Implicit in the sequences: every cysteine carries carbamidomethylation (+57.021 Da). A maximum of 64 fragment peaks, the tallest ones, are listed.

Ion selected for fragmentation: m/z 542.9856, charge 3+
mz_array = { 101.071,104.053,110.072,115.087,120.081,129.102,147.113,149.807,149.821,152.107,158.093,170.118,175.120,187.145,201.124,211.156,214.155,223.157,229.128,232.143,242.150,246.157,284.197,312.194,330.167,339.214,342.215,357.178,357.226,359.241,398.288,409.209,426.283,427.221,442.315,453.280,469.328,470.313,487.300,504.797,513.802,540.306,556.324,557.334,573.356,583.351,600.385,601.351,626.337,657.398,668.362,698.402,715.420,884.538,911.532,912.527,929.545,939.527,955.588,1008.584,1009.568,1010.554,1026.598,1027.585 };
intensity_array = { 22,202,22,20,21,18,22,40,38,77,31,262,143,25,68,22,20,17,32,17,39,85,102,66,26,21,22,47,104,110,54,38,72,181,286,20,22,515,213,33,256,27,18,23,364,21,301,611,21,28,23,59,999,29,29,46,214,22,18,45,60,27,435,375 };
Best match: RVTIMPK[+86.0368]DIQLAR, probability 0.90
PTMs: hydroxyisobutyrylation on K7 | Elemental formula: C71H127N21O20S | Monoisotopic mass: 1625.9287 Da | Share of listed intensity explained: 66% | Bonds covered: 9 of 12 | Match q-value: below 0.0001 | Observed mass: 1625.935 Da
Assignments:
601.351	b5
470.313	b4
1026.598	y8
573.356	a5
600.385	y5
442.315	a4
513.802	y8++
929.545	y7
487.300	y4
104.053	imm M
427.221	internal-PK[+86.0368]D
175.120	y1
359.241	y3
357.226	b3
284.197	internal-PK[+86.0368]-CO
246.157	y2
201.124	internal-VT
312.194	internal-PK[+86.0368]
698.402	b6
357.178	internal-DIQ
1008.584	y8-H2O
242.150	internal-IQ
504.797	y8-H2O++
229.128	y2-NH3
158.093	y1-NH3
911.532	y7-H2O
540.306	internal-PK[+86.0368]DI
330.167	internal-K[+86.0368]D
668.362	internal-PK[+86.0368]DIQ
101.071	imm Q
342.215	y3-NH3
339.214	b3-H2O
453.280	b4-NH3
214.155	internal-IQ-CO

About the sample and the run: Sampled organism(s): Mus musculus. Cleaved with trypsin. MS2 spectra: HCD, acquired on Q Exactive Plus.